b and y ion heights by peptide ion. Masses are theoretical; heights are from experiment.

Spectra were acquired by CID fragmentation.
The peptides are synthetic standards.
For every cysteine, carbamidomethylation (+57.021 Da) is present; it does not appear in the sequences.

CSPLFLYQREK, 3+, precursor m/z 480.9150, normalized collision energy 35
147.113	13	y1
248.070	105	b2
276.155	6	y2
280.661	6	y4++
345.123	8	b3
362.193	34	y5++
418.735	36	y6++
432.257	21	y3
458.207	16	b4
492.269	62	y7++
548.811	59	y8++
560.315	23	y4
583.295	14	b9++
597.338	999	y9++
605.275	23	b5
640.854	89	y10++
647.816	120	b10++
718.359	17	b6
723.378	20	y5
836.462	6	y6
881.423	1	b7
983.531	5	y7
1096.615	1	y8

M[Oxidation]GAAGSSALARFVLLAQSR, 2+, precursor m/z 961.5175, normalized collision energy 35
276.101	5	b3
347.138	14	b4
390.210	42	y3
404.160	14	b5
461.247	115	y4
491.192	10	b6
495.245	27	b11++
545.330	38	y9++
568.779	29	b12++
574.331	145	y5
578.224	12	b7
618.314	42	b13++
637.391	52	y11++
649.261	35	b8
672.909	75	y12++
687.415	140	y6
716.425	134	y13++
731.398	60	b15++
762.345	57	b9
766.916	35	b16++
786.483	93	y7
788.452	25	y15++
833.382	91	b10
859.489	109	y17++
874.462	60	b18++
888.000	203	y18++
933.552	999	y8
989.483	73	b11
1089.653	39	y9
1136.552	54	b12
1160.690	32	y10
1235.620	106	b13
1273.774	29	y11
1344.811	13	y12
1348.704	82	b14
1431.843	7	y13
1461.788	106	b15
1518.875	5	y14
1532.825	78	b16
1575.897	3	y15
1660.884	31	b17
1747.916	87	b18
1774.992	1	y18

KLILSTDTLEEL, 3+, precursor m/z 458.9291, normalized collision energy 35
132.102	20	y1
178.139	1	b3++
242.186	17	b2
261.145	38	y2
278.197	4	b5++
355.270	9	b3
386.234	26	b7++
390.187	8	y3
436.758	58	b8++
468.354	6	b4
493.300	20	b9++
555.386	9	b5
557.821	930	b10++
622.343	999	b11++
656.434	18	b6
719.346	7	y6
771.461	6	b7
820.393	2	y7
872.509	5	b8
907.425	1	y8
985.593	30	b9
1020.510	1	y9
1114.635	7	b10
1133.594	1	y10

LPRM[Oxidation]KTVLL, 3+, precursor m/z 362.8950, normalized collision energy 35
132.102	235	y1
184.126	1	b3++
211.144	8	b2
245.186	32	y2
257.644	3	b4++
321.691	22	b5++
367.245	3	b3
372.215	6	b6++
421.749	286	b7++
438.770	44	y7++
445.302	4	y4
478.292	999	b8++
487.297	774	y8++
514.281	3	b4
573.397	1	y5
642.376	4	b5
720.432	1	y6
743.423	2	b6
842.492	5	b7

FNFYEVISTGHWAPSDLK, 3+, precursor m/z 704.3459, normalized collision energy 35
260.197	40	y2
262.119	126	b2
280.158	1	y5++
375.224	3	y3
409.187	68	b3
462.256	3	y4
477.246	12	y8++
505.756	20	y9++
556.280	57	y10++
559.309	48	y5
572.250	17	b4
599.796	91	y11++
630.346	23	y6
648.306	7	b11++
656.338	96	y12++
701.293	1	b5
770.394	205	y14++
776.865	10	b13++
800.361	16	b6
816.425	21	y7
825.391	5	b14++
851.925	585	y15++
868.907	6	b15++
913.445	14	b7
925.460	999	y16++
926.420	381	b16++
953.484	6	y8
982.481	117	y17++
982.963	117	b17++
1000.477	4	b8
1010.505	8	y9
1101.525	2	b9
1111.553	2	y10
1158.547	1	b10
1198.585	11	y11
1295.605	1	b11
1311.669	2	y12
1410.738	1	y13
1481.685	1	b12
1552.722	7	b13

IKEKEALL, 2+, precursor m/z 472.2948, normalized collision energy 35
242.186	208	b2
245.186	57	y2
250.166	1	b4++
287.184	1	y5++
314.687	3	b5++
316.223	9	y3
350.205	11	b6++
371.229	92	b3
406.747	742	b7++
415.753	435	y7++
445.266	21	y4
499.324	40	b4
573.361	121	y5
628.366	35	b5
699.404	201	b6
702.403	999	y6
812.488	320	b7
830.498	88	y7

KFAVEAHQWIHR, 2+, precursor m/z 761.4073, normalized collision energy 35
276.171	42	b2
312.178	190	y2
347.208	44	b3
392.211	3	b7++
425.262	194	y3
438.733	20	y6++
446.276	100	b4
456.240	17	b8++
474.252	51	y7++
538.773	30	y8++
549.280	52	b9++
575.319	151	b5
588.307	90	y9++
611.341	450	y4
623.826	435	y10++
646.356	224	b6
674.352	61	b11++
697.360	999	y11++
739.400	662	y5
783.415	256	b7
876.459	731	y6
911.473	259	b8
947.496	634	y7
1076.538	648	y8
1097.553	131	b9
1175.607	209	y9
1210.637	240	b10
1246.644	166	y10
1347.696	253	b11
1393.712	52	y11

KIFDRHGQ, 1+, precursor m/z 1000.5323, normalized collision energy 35
341.157	5	y3
389.255	4	b3
497.258	6	y4
504.282	3	b4
612.285	336	y5
660.383	2	b5
759.353	13	y6
797.442	6	b6
854.463	999	b7
872.437	36	y7